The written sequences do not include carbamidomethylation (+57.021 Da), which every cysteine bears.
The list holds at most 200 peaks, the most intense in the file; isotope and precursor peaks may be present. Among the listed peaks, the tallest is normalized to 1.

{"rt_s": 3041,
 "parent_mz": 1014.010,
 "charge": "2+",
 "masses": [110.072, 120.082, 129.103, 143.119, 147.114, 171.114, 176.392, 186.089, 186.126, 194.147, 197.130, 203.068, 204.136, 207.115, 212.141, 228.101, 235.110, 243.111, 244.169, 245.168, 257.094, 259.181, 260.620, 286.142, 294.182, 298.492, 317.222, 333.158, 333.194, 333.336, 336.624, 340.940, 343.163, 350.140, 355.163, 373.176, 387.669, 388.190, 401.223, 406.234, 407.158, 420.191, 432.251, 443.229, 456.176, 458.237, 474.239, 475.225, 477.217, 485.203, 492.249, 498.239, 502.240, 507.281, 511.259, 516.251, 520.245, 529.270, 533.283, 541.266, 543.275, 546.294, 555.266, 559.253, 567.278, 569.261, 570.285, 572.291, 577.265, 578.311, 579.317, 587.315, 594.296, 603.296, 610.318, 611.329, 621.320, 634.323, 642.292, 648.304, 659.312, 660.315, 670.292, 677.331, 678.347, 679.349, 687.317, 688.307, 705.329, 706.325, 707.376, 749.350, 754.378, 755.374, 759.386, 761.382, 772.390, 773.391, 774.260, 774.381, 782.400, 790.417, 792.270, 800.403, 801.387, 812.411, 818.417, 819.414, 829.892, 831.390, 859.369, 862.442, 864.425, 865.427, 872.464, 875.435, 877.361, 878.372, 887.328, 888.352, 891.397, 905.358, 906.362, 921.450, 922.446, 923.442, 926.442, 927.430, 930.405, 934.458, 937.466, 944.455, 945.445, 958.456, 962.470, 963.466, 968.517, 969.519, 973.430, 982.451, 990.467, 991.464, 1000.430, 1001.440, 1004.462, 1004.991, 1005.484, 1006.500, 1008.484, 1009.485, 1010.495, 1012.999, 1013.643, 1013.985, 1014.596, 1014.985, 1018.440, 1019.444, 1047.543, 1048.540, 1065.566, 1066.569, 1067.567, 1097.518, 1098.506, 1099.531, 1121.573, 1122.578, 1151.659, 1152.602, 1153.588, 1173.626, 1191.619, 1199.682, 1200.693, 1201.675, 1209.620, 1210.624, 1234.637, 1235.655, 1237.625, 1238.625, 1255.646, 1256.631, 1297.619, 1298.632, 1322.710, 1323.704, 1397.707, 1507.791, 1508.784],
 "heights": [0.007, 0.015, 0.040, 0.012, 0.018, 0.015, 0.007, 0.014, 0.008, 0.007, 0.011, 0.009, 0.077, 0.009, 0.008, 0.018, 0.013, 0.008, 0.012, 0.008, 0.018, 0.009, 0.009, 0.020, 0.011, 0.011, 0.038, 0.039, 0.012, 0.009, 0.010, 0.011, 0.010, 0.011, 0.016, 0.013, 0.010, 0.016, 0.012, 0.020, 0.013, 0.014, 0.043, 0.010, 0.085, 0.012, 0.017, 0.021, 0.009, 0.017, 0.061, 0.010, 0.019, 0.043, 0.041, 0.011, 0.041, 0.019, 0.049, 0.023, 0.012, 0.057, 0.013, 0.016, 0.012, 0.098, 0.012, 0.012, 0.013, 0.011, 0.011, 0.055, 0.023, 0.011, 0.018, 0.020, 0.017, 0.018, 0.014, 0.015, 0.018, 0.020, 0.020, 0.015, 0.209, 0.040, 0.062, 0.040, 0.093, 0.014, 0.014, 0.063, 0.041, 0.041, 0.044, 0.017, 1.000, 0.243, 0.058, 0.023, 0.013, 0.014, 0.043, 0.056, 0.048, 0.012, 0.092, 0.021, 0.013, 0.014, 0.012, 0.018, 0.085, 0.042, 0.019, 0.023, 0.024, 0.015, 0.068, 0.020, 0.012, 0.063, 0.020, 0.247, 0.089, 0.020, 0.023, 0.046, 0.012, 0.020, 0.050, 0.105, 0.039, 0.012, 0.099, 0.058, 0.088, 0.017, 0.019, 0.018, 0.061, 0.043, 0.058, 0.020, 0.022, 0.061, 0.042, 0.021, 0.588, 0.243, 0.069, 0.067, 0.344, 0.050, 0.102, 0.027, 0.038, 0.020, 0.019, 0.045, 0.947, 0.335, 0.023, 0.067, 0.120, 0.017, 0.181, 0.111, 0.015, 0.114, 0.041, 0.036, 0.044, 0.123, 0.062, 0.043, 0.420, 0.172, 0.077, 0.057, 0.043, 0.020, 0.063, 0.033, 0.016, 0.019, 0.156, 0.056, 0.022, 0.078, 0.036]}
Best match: GLDSFGQIGSPPVPENDIGK
Confidence in the match: 90%
Runners-up: -
Chemical formula: C89H139N23O31 | Calculated mass: 2026.0007 Da | Matched intensity: 52% | Backbone bonds with an ion: 16 of 19 | Measured neutral mass: 2026.005 Da | Residues whose order the peaks leave open: G1-L2, P12-V13, P14-E15
Assigned peaks: 120.08 -> imm F; 129.10 -> y1-H2O; 143.12 -> a2; 147.11 -> y1; 171.11 -> b2; 186.09 -> int. GQ; 186.13 -> y2-H2O; 197.13 -> int. PV; 203.07 -> int. DS; 204.14 -> y2; 207.12 -> int. SF-CO; 235.11 -> int. SF; 286.14 -> b3; 294.18 -> int. PPV; 317.22 -> y3; 333.16 -> int. FGQ; 343.16 -> int. NDI; 350.14 -> int. DSF; 355.16 -> b4-H2O; 373.18 -> b4; 407.16 -> int. DSFG; 420.19 -> int. SFGQ; 432.25 -> y4; 456.18 -> int. PEND; 492.25 -> a5; 502.24 -> b5-H2O; 520.25 -> b5; 529.27 -> y5-NH3; 533.28 -> y10²⁺; 546.29 -> y5; 559.25 -> b6-H2O; 569.26 -> int. PENDI; 577.27 -> b6; 634.32 -> int. PPVPEN; 677.33 -> a7; 687.32 -> b7-H2O; 688.31 -> b7-NH3; 705.33 -> b7; 754.38 -> y7-H2O; 772.39 -> y7; 773.39 -> y7 13C; 790.42 -> a8; 800.40 -> b8-H2O; 801.39 -> b8-NH3; 818.42 -> b8; 819.41 -> b8 13C; 862.44 -> y17-H2O²⁺; 875.44 -> b9; 944.46 -> b10-H2O; 945.45 -> b10-NH3; 962.47 -> b10; 963.47 -> b10 13C; 968.52 -> y9; 969.52 -> y9 13C; 1048.54 -> y10-NH3; 1065.57 -> y10; 1066.57 -> y10 13C; 1067.57 -> y10 13C2; 1152.60 -> y11; 1191.62 -> y12-H2O; 1209.62 -> y12; 1210.62 -> y12 13C; 1237.63 -> b13-H2O; 1238.63 -> b13-H2O 13C; 1255.65 -> b13; 1322.71 -> y13; 1323.70 -> y13 13C; 1507.79 -> y15; 1508.78 -> y15 13C

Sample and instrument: The sample was obtained from Homo sapiens. Fragmented by HCD.